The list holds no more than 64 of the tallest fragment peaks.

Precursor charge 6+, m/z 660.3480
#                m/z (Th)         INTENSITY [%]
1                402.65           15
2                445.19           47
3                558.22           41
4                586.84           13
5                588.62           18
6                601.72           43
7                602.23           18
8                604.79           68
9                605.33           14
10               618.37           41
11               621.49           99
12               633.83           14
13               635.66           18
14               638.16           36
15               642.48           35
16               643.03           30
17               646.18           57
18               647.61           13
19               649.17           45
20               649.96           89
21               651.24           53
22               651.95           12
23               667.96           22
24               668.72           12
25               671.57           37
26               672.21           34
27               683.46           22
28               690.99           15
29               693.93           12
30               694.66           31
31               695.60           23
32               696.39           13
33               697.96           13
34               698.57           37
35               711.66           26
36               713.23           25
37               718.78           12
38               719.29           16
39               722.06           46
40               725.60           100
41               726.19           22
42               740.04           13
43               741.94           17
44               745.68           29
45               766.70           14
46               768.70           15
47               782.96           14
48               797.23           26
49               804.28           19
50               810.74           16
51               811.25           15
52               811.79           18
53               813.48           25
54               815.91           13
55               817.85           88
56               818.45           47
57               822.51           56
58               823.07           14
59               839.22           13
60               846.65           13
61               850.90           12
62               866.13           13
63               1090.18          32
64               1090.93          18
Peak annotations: 445.19: y4, 558.22: y5, 643.03: y18^3, 671.57: y6, 713.23: b6, 804.28: b14^2, 818.45: y23^3
Peptide: SFVHLEPMSHELPCGHTQTVQAHYILN(+0.98)GGTLLGLKK 0.30; alternatively SFVHLEPMSHELPCGHTQTVQAHYILNGGTLLGLKK at M+1 0.20
Deamidation and a 13C precursor both add about 1 Da.
Observed mass: 3956.044 Da

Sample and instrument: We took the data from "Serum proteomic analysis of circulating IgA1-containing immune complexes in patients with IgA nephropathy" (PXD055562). This sample is of Homo sapiens origin. Jacalin affinity purification of serum IgA1, Superose 6 SEC into IC, polymeric and monomeric pools, digestion with IgA1 hinge protease (HK50 or TIGR4) plus trypsin, C18 cleanup; nanoLC C18 90 min, Orbitrap Velos Pro top-10 DDA. The enzyme used for digestion was trypsin. The measurements were made on LTQ Orbitrap Velos. MS2 resolution: low (0.5 m/z tolerance).